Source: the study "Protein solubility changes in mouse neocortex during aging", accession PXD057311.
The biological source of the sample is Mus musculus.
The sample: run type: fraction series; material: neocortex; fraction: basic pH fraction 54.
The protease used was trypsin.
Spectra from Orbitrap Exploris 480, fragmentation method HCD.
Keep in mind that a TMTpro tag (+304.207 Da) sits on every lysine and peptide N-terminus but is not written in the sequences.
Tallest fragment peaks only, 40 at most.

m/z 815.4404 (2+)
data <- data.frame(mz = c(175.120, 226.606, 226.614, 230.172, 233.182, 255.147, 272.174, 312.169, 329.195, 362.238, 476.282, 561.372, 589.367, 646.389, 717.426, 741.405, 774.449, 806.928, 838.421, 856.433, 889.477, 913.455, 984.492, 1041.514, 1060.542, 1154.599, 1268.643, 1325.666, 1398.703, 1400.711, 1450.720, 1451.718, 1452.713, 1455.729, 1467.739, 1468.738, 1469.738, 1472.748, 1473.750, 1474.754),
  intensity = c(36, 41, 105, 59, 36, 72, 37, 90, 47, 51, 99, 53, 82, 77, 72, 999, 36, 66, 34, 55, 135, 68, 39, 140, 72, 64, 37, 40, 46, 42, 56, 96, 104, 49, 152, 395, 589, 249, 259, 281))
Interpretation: GGGLGQGVQGDAGPR
Confidence: 99%
Not ruled out: nothing close
Elemental formula: C61[13C]7H113N21[15N]2O23
Theoretical neutral mass: 1628.8555 Da
Precursor error: +6.6 ppm
Intensity explained: 22%
Bond coverage: 8 of 14
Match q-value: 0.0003
Neutral mass: 1628.866 Da
Order not shown by the fragments: G7-A12
Fragment annotation: 175.120 = y1 | 272.174 = y2 | 329.195 = y3 | 856.433 = y9 | 984.492 = y10 | 1041.514 = y11 | 1154.599 = y12 | 1268.643 = y14 | 362.238 = b1 | 476.282 = b3 | 589.367 = b4 | 646.389 = b5 | 774.449 = b6 | 255.147 = y2-NH3 | 312.169 = y3-NH3 | 838.421 = y9-H2O | 561.372 = a4 | 806.928 = precursor-NH3 2+